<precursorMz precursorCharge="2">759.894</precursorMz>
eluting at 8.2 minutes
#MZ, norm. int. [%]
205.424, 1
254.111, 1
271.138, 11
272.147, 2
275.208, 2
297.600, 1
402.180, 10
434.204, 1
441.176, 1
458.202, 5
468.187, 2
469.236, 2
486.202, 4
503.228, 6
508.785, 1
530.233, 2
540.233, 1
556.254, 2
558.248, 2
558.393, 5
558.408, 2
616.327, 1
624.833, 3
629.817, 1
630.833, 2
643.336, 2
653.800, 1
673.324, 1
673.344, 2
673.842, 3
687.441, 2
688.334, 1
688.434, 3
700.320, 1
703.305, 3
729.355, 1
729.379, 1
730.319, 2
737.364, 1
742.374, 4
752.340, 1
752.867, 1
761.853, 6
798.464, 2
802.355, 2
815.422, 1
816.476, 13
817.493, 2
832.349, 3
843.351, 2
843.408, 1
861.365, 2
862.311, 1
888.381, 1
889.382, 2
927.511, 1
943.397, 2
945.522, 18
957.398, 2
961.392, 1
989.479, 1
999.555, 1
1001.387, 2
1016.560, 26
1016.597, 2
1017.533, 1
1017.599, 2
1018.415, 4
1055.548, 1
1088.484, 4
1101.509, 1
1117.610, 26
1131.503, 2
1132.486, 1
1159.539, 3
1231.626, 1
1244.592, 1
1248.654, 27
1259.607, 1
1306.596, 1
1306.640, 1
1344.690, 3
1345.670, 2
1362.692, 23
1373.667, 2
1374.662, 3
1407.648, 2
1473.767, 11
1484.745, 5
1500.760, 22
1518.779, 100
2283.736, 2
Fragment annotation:
275.208 → y2
558.393 → y5
687.441 → y6
816.476 → y7
945.522 → y8
1016.560 → y9
508.785 → y9²⁺
1117.610 → y10
1248.654 → y11
624.833 → y11²⁺
1362.692 → y12
271.138 → b2
402.180 → b3
503.228 → b4
703.305 → b6
832.349 → b7
961.392 → b8
1018.415 → b9
1131.503 → b10
1244.592 → b11
798.464 → y7-H2O
927.511 → y8-H2O
1231.626 → y11-NH3
1344.690 → y12-H2O
1345.670 → y12-NH3
673.344 → y12-NH3²⁺
254.111 → b2-NH3
486.202 → b4-NH3
556.254 → b5-H2O
1001.387 → b9-NH3
1518.779 → p
673.842 → y12-NH3²⁺ 13C
Peptide candidates:
#1 (+57.02)-VNMTAEEEGLLKK (moderate, 75%)
#2 another sequence or form (very low, 25%)
Observed mass: 1517.773 Da

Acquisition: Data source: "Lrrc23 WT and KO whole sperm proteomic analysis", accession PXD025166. The sample was prepared from Mus musculus. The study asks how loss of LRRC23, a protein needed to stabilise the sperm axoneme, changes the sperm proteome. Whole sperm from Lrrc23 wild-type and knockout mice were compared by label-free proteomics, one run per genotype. Sperm lysed in 6 M urea, methanol-chloroform precipitation, Rapigest, DTT reduction, iodoacetamide alkylation, in-solution trypsin digestion, C18 tip cleanup; nanoLC C18 18-min gradient on timsTOF Pro, positive mode. The sample: material: sperm; genotype: wild type; extract: urea lysate, trypsin digest. The proteins underwent trypsin digestion. The instrument in this experiment was timsTOF Pro.